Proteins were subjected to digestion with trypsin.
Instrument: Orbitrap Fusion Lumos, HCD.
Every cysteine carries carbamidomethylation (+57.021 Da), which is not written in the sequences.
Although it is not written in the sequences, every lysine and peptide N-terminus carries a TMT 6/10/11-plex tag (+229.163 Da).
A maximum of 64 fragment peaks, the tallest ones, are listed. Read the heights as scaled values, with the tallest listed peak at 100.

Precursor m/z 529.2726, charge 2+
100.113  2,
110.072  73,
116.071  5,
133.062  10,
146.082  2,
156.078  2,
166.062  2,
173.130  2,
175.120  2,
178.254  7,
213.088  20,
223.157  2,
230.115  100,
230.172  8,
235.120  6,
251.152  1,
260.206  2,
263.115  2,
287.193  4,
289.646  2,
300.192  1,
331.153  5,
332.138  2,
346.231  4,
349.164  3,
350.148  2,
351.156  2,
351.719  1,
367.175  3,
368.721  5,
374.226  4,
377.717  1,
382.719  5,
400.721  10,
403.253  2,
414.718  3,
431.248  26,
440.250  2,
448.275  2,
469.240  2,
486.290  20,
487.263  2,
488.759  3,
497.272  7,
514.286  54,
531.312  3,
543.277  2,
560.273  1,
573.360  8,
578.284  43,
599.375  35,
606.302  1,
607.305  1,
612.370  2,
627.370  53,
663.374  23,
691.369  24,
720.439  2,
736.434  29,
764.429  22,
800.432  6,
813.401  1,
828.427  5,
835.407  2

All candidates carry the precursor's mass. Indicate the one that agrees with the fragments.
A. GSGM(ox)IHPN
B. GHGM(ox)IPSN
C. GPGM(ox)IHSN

Candidate A, GSGM(ox)IHPN. A count of matched b and y ions gives 10 for A, 2 for B and 2 for C.

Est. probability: 99%
Ion assignments:
m/z 133.062: y1
m/z 230.115: y2
m/z 367.175: y3
m/z 287.193: b1
m/z 374.226: b2
m/z 431.248: b3
m/z 578.284: b4
m/z 691.369: b5
m/z 828.427: b6
m/z 414.718: b6++
m/z 213.088: y2-NH3
m/z 349.164: y3-H2O
m/z 350.148: y3-NH3
m/z 514.286: b4-CH4SO
m/z 560.273: b4-H2O
m/z 627.370: b5-CH4SO
m/z 764.429: b6-CH4SO
m/z 346.231: a2
m/z 403.253: a3
m/z 663.374: a5
m/z 800.432: a6
m/z 497.272: p-CH4SO++
m/z 223.157: int IH-CO
m/z 235.120: int HP
m/z 251.152: int IH
m/z 110.072: imm. H
m/z 230.172: cleaved tag